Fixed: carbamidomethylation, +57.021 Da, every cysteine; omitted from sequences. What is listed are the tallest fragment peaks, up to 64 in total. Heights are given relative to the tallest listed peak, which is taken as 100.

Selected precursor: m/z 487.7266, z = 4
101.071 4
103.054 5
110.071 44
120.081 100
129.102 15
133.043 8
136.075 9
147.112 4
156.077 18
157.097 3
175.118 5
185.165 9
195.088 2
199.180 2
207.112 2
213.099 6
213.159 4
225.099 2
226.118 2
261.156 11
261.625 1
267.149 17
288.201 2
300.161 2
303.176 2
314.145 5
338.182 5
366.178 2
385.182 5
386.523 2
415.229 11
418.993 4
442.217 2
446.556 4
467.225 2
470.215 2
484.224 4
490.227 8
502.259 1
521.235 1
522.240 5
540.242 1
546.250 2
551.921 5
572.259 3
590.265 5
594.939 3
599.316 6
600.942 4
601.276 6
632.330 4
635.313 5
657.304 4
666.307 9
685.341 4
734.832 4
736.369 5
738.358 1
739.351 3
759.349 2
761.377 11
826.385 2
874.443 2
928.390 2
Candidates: {"FFGQHGGESQHTIHATGH": "99%"}
Modified residues: none
Theoretical neutral mass: 1946.8772 Da
Precursor error: +0.0 ppm
Explained intensity: 58%
Bonds covered: 10 of 17
Source protein: Alpha-mannosidase 2C1 (MAN2C1, Q9NTJ4)
Taxon: Homo sapiens
Fragment matches:
101.071,imm Q
110.071,imm H
120.081,imm F
156.077,y1
195.088,y2-H2O
213.099,y2
261.625,y5++
267.149,a2
314.145,y3
385.182,y4
470.215,int(FGQH)
490.227,y14+++
522.240,y5
551.921,y16+++
600.942,y17+++
601.276,y17+++ 13C
657.304,y13-H2O++
666.307,y13++
734.832,y14++
736.369,y7

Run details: Source organism: Homo sapiens. Sample conditions: material: ejaculated spermatozoa. Precursors were fragmented using HCD.